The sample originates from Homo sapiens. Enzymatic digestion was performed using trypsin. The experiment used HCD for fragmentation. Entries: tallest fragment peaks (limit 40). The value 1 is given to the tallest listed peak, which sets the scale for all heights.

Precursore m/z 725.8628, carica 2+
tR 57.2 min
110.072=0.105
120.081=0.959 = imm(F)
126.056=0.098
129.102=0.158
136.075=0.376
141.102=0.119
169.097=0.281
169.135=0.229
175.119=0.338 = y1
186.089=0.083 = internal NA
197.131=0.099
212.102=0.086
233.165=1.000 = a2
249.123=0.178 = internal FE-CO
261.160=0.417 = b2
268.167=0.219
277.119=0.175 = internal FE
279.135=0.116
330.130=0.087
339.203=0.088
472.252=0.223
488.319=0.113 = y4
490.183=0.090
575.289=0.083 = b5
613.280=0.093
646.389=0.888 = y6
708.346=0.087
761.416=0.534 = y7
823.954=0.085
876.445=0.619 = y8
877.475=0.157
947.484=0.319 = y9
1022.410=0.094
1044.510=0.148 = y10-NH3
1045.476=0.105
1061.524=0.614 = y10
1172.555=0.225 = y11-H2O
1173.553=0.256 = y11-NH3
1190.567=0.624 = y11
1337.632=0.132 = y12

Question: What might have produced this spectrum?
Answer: IFENADN[+0.9840]GTTVIR 99%